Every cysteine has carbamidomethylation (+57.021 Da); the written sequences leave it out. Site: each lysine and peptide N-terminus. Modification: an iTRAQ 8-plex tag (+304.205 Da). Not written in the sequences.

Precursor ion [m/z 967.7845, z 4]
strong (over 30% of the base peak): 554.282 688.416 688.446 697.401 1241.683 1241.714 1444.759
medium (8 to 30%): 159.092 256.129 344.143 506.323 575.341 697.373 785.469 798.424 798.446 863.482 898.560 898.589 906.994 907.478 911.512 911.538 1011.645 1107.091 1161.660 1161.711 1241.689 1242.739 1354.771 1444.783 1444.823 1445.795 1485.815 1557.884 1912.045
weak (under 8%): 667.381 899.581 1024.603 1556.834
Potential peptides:
1. GNVLPIIDDIMAVDWVSPALPADHLLTPPGSAIR	99%
Formula: C169[13C]7H283N44[15N]O50S | Error: +4.6 ppm | Explained intensity: 69% | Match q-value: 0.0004 | Precursor neutral mass: 3867.109 Da | Residues whose order the peaks leave open: G1-V3, D14-W15, P18-A19, P21-D23, P28-R34
Assignments:
y7 697.401
y8 798.446
y9 911.538
y10 1024.603
y11 1161.660
y14 1444.783
y15 1557.884
y17++ 863.482
y18++ 906.994
y19 1912.045
y21++ 1107.091
b3 575.341
b4 688.416
b5 785.469
b6 898.560
b7 1011.645
b9 1241.714
b10 1354.771
b11 1485.815
b12 1556.834
internal SPA 256.129
internal IDD 344.143
internal PIIDD 554.282
Imm-W 159.092
y14 M+1 1445.795

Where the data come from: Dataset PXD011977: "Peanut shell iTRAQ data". The sample derives from Arachis hypogaea. Conditions of this sample: run type: fraction series; material: shell; extract: high-pH reversed-phase peptide fraction; itraq channels: mixed treatment conditions. The proteins underwent trypsin digestion. For these measurements the instrument was TripleTOF 5600.